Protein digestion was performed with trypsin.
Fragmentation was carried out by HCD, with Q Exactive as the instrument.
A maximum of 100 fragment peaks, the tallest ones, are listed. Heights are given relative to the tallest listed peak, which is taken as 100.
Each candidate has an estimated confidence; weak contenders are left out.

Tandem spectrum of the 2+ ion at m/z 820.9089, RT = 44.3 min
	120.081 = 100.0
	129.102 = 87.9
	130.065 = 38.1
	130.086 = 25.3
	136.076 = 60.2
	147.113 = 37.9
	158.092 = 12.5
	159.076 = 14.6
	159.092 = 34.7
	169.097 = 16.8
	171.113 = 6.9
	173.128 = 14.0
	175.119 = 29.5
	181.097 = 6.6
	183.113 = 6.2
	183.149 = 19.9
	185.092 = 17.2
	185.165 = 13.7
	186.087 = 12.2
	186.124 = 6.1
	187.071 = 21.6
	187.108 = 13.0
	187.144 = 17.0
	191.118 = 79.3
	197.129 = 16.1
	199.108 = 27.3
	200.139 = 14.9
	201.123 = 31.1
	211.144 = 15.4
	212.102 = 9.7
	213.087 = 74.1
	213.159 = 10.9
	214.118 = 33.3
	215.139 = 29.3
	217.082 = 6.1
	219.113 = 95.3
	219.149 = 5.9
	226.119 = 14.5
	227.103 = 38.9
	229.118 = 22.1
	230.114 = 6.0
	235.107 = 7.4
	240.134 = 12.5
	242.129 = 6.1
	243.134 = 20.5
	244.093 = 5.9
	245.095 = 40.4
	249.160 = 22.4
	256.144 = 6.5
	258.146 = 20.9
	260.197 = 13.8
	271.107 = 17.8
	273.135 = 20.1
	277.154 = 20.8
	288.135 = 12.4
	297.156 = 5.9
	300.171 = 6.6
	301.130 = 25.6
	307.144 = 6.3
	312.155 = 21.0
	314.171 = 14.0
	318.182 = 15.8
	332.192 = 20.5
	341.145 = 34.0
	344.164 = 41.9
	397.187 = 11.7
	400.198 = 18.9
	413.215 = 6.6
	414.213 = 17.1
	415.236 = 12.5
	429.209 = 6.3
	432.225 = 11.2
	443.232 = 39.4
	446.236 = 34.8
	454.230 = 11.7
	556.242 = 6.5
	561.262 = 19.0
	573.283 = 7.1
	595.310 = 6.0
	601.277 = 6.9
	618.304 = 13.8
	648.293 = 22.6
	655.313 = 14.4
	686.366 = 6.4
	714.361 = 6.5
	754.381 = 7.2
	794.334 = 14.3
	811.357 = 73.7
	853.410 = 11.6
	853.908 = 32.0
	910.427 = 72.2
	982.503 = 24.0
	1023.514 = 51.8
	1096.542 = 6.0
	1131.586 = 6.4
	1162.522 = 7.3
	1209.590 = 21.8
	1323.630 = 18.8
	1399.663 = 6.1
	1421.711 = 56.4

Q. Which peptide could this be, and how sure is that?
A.
1) AFVNWLVYSDNGQK [99%]

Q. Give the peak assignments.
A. 147.113 y(1), 332.192 y(3), 446.236 y(4), 561.262 y(5), 648.293 y(6), 811.357 y(7), 910.427 y(8), 1023.514 y(9), 1209.590 y(10), 1323.630 y(11), 219.113 b(2), 318.182 b(3), 432.225 b(4), 618.304 b(5), 129.102 y(1)-H2O, 130.086 y(1)-NH3, 258.146 y(2)-NH3, 429.209 y(4)-NH3, 794.334 y(7)-NH3, 300.171 b(3)-H2O, 414.213 b(4)-H2O, 601.277 b(5)-NH3, 714.361 b(6)-NH3, 191.118 a(2), 400.198 int VNW, 120.081 Imm-F, 136.076 Imm-Y, 159.092 Imm-W